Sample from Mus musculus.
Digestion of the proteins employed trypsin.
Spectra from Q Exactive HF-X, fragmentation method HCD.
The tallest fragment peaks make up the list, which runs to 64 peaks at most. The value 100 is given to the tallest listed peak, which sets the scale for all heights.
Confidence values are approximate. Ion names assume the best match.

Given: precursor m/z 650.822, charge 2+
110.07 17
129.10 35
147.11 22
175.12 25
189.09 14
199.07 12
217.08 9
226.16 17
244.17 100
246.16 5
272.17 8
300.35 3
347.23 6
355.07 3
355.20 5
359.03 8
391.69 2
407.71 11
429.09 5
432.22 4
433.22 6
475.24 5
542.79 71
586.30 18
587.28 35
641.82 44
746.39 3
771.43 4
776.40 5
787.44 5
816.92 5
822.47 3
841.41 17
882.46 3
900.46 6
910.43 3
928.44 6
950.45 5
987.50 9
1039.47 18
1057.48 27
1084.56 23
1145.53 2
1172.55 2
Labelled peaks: y1-H2O 129.10; y1 147.11; a2 189.09; b2-H2O 199.07; b2 217.08; y2-H2O 226.16; y2 244.17; y3-H2O 355.20; y9++ 542.79; y10++ 586.30; precursor-H2O++ 641.82; y6 771.43; b8-H2O 910.43; b8 928.44; b9-H2O 1039.47; b9 1057.48; y9 1084.56
Match: ESPSEERLEPK
Estimated probability: 0.99
Molecular formula: C54H89N15O22
Calculated monoisotopic mass: 1299.6307 Da
Matched intensity: 68%
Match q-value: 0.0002
Protein: Mitotic deacetylase associated SANT domain protein (Mideas, E9Q2I4)
Position in protein: 914-924
Precursor neutral mass: 1299.629 Da
Stretches of unproven order: P3-E5, E6-L8